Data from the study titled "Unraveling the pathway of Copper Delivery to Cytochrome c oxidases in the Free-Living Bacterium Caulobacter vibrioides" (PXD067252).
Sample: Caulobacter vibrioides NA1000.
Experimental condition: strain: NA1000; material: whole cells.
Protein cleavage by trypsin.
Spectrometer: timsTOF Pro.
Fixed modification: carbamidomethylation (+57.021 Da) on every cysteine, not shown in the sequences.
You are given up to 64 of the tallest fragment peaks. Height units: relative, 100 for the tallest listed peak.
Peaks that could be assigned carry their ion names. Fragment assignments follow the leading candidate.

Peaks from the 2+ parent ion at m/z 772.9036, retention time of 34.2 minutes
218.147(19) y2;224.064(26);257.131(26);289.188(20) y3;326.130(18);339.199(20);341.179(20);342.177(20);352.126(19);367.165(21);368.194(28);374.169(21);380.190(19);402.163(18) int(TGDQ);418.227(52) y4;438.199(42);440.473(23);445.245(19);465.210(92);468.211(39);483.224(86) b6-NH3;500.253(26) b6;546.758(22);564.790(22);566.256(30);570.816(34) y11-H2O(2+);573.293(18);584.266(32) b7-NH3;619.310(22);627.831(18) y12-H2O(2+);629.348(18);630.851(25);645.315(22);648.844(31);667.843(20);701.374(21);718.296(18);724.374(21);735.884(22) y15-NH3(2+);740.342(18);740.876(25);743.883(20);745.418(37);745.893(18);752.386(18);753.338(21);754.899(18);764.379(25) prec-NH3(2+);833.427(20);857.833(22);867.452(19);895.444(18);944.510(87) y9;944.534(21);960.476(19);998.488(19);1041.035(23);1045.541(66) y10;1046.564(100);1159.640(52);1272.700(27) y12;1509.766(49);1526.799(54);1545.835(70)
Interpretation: GSAGNLTGDQLLEAAK - 90%
PTMs: none | Cleavages seen: 6 of 15 | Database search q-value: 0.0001 | Source protein: JmjC domain-containing protein (CCNA_02359, A0A0H3CBW1) | Position in protein: 104-119 | Precursor neutral mass: 1543.793 Da